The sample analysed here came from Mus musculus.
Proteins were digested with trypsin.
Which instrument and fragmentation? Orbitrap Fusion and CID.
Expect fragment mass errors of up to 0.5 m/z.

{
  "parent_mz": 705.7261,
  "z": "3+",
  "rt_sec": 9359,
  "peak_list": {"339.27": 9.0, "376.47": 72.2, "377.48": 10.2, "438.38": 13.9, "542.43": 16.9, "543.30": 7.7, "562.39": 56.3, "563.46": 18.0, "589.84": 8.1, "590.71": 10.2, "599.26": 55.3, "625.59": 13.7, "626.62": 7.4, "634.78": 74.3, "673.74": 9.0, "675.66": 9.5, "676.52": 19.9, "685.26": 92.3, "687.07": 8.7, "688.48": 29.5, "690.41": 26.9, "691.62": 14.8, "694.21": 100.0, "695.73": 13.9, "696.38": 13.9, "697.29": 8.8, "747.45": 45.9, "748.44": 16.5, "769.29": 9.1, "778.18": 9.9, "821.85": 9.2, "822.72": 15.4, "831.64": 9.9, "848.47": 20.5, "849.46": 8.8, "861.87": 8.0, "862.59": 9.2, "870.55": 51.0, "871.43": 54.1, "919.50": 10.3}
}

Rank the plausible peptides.
QQVVSVEEALLATGQWK[TMT6plex]
Chance of being right: 99%

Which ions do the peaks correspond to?
376.47 = y1, 377.48 = y1 M+1, 542.43 = b10++ or b5, 562.39 = y2, 563.46 = y2 M+1, 589.84 = b11-H2O++, 599.26 = b11++, 625.59 = b12-H2O++, 634.78 = b12++, 673.74 = y10++, 685.26 = b13++, 690.41 = y3, 747.45 = y4, 748.44 = y4 M+1, 848.47 = y5, 849.46 = y5 M+1, 870.55 = b16++, 919.50 = y6

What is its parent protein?
Thrombospondin-1 (Thbs1, P35441), residues 138 to 154.